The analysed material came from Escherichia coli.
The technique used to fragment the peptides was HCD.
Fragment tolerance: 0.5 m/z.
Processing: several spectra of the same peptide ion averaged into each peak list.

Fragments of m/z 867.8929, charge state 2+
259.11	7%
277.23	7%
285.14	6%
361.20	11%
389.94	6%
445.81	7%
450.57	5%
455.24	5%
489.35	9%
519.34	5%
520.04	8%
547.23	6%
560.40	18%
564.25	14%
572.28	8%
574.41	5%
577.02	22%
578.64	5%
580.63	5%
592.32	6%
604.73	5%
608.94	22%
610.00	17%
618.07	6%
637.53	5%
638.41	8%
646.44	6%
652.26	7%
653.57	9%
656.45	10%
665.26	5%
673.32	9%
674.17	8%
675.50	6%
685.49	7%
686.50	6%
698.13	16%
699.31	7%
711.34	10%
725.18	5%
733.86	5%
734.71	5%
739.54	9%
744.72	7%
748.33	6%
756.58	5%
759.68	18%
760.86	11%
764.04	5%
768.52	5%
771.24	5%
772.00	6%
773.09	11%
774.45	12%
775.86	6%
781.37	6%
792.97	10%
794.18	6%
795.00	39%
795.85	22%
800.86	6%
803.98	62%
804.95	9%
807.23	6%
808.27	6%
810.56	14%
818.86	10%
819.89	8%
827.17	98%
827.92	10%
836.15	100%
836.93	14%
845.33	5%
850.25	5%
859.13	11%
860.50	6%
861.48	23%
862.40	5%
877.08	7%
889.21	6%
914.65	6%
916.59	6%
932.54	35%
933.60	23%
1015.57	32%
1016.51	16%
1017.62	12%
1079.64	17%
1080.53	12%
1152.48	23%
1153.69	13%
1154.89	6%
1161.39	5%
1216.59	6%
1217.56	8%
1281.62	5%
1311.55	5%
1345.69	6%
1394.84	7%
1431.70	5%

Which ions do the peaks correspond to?
361.20 y3; 489.35 y4; 560.40 y5; 774.45 y7; 861.48 y8; 932.54 y9; 1079.64 y10; 1216.59 y11; 608.94 y11 2+; 1345.69 y12; 277.23 b2; 519.34 b4; 1431.70 b13; 259.11 b2-H2O; 638.41 b5-H2O; 656.45 b5 or y6-NH3; 673.32 y6 or y12 2+; 859.13 precursor-H2O 2+; 862.40 y8 isotope; 933.60 y9 isotope; 1080.53 y10 isotope

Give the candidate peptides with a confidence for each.
EM(+15.99)LEHM(+15.99)ASTLAQGER
Probability: 0.99
Other contenders: none

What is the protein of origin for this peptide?
Integration host factor subunit beta (ihfB, P0A6Y1), residues 28 to 42.